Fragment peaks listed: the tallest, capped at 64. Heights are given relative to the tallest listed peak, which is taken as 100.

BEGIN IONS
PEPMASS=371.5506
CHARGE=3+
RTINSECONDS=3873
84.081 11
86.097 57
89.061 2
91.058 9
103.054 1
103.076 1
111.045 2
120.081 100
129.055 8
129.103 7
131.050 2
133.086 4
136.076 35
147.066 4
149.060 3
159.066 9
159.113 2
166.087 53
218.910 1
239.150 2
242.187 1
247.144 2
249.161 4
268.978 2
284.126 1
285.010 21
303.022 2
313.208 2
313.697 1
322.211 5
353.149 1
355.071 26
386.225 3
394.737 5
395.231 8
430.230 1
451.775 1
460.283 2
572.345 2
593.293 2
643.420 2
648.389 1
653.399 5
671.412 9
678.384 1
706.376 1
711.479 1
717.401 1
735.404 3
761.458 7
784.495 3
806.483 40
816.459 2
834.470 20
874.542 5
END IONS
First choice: KLKDSVYIF (prob. 0.99)
Molecular formula: C54H85N11O14 | Calculated monoisotopic mass: 1111.6277 Da | Matched intensity: 67% | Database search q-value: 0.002 | Precursor neutral mass: 1111.630 Da
Explained peaks: immonium K-NH3 (84.081) | immonium L/I (86.097) | immonium F (120.081) | immonium Y (136.076) | y(1)+ (166.087) | b(2)+ (242.187) | internal-KDSV (430.230) | b(5)+ (572.345) | a(6)+ (643.420) | b(6)-H2O+ (653.399) | b(6)+ (671.412) | a(7)+ (806.483) | b(7)-H2O+ (816.459) | b(7)+ (834.470)

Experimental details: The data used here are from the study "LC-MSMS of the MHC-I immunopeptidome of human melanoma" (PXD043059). The sample was prepared from Homo sapiens. Experimental condition: extract: MHC class I immunoprecipitated peptides. Protease treatment was omitted before the peptides were measured. What were the spectra measured on? orbitrap.